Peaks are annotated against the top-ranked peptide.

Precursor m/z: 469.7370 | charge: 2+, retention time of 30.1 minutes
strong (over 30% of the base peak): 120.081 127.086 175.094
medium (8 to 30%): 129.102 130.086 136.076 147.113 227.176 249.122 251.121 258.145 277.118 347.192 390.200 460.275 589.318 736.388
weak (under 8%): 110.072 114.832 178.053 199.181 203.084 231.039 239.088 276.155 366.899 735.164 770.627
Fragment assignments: 120.081: Imm-F, 129.102: y1-H2O, 130.086: y1-NH3, 147.113: y1, 203.084: b2, 258.145: y2-H2O, 276.155: y2, 347.192: y3, 390.200: int(FEI), 460.275: y4, 589.318: y5, 736.388: y6
Interpretation: AMFEIAEK [0.99]
Theoretical neutral mass: 937.4579 Da; Explained intensity: 44%; Cleavages seen: 6 of 7; Protein match: Glyceraldehyde-3-phosphate dehydrogenase (gap, P61879); Protein's organism: Pyrococcus furiosus; Measured neutral mass: 937.459 Da; Order not fixed by the main ion series: A1-M2

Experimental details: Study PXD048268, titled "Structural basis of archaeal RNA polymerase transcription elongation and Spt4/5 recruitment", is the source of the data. The sample was taken from Pyrococcus furiosus. Structure-function study of archaeal RNA polymerase and Spt4/5 in Pyrococcus furiosus. Affinity purification-mass spectrometry compared His-tagged RNA polymerase (rpoD-tagged strain) pulldowns with a His-tag-only control strain to identify interacting proteins, four replicates each. Experimental condition: material: His-tag affinity eluate from cell lysate; genotype: His-tagged rpoD (RNA polymerase subunit D); treatment: pulldown bait: His-tagged RNA polymerase; time: 12 hours growth; medium: half-strength SME with yeast extract, peptone, pyruvate; setting: 95 °C, anaerobic. Proteins were digested with trypsin. MS instrument: Q Exactive HF.